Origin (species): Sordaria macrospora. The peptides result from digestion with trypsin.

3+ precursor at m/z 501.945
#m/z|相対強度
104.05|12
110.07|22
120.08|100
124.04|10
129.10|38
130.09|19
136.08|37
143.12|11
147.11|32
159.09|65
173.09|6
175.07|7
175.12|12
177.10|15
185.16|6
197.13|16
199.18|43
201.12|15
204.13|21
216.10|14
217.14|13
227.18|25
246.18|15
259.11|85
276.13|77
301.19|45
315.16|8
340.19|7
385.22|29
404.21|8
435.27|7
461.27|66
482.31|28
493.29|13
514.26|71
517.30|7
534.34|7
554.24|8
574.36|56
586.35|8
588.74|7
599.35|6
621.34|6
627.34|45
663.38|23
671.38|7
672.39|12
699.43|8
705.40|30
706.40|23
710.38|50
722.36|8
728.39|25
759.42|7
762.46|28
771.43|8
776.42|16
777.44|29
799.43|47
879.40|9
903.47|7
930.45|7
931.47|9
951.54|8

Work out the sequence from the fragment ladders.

Given a precursor m/z of 501.945 and a charge of 3+, the neutral mass equals 1502.813 Da.

y ions in order from the C-terminus, measured from water plus a proton (19.018):
y1 147.11: +128.09 = K
y2 246.18: +99.07 = V
y4 461.27: +215.09 = possibly N + T, or Q + S
y5 574.36: +113.09 = L/I
y6 705.40: +131.04 = M
y7 776.42: +71.02 = A
Gap between the last y ion and the whole peptide (MH+): 727.40 = a gap, not read here

Starting from a proton (1.007), the b series reads from the N-terminus:
b? 385.22: +384.21 = a gap, not read here
b? 514.26: +129.04 = E
b? 627.34: +113.08 = L/I
b? 728.39: +101.05 = T
b? 799.43: +71.04 = A
b? 930.45: +131.02 = M

Putting the steps together: [gap 384.21]ELTAML[gap 215.09]VK. This is not a full sequence. Read L as L or I.

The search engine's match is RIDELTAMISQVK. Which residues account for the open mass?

Gap 384.21 -> RID (384.212)
Gap 215.09 -> SQ (215.091)
Its calculated mass is 1502.813 Da, and the precursor gives 1502.813.

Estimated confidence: 99%
What each peak is:
mz,ion
104.05,Imm-M
129.10,y1-H2O
130.09,y1-NH3
147.11,y1
246.18,y2
315.16,internal SQV
385.22,b3
461.27,y4
514.26,b4
574.36,y5
599.35,a5
627.34,b5
705.40,y6
710.38,b6-H2O
728.39,b6
759.42,y7-NH3
771.43,a7
776.42,y7
799.43,b7
930.45,b8